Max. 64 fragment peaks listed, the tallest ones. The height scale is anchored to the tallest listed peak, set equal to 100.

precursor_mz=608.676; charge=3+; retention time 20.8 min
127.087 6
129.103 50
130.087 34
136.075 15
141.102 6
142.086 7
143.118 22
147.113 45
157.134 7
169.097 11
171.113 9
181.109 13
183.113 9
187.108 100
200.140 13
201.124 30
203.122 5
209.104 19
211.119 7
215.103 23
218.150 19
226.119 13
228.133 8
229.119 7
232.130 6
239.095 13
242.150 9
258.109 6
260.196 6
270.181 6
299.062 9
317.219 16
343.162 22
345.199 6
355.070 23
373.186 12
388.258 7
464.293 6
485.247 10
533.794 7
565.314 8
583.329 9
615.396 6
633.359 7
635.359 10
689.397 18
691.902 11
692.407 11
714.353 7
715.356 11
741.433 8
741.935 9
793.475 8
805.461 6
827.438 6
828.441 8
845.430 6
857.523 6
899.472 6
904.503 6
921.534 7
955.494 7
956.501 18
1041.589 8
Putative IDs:
1. DVQVILSRSHPQFVAK (prob. 99%)
Elemental formula: C82H134N24O23 | Share of listed intensity explained: 59% | Bonds covered: 9 of 15 | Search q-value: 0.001 | From protein: Transcription termination/antitermination protein NusA (nusA, A0A0K2GIS2) | Location: 191-206 | Protein's organism: Nitrospira moscoviensis | Residues the ladder does not order: D1-V2, L6-H10, P11-Q12
Peak identities: 129.10 (y1-H2O); 130.09 (y1-NH3); 143.12 (int VA-CO); 147.11 (y1); 171.11 (int VA); 187.11 (a2); 200.14 (y2-H2O); 201.12 (y2-NH3); 215.10 (b2); 218.15 (y2); 226.12 (int PQ); 228.13 (int VQ); 317.22 (y3); 343.16 (b3); 345.20 (y6 2+); 373.19 (int PQF); 464.29 (y4); 635.36 (y11 2+); 689.40 (y6); 691.90 (y12 2+); 692.41 (y12 2+ isotope); 741.43 (y13 2+); 741.94 (y13 2+ isotope); 805.46 (y14 2+)

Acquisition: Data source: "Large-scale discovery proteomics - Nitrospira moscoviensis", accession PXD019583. Sample: Nitrospira moscoviensis. The sample: strain: M-1; genome: NZ_CP011801.1; material: cells; medium: NOB mineral salts medium with nitrite; setting: membrane bioreactor, steady state; extract: membrane protein fraction (DDM solubilised). The proteins were cleaved with trypsin. The experiment used Q Exactive as its mass spectrometer.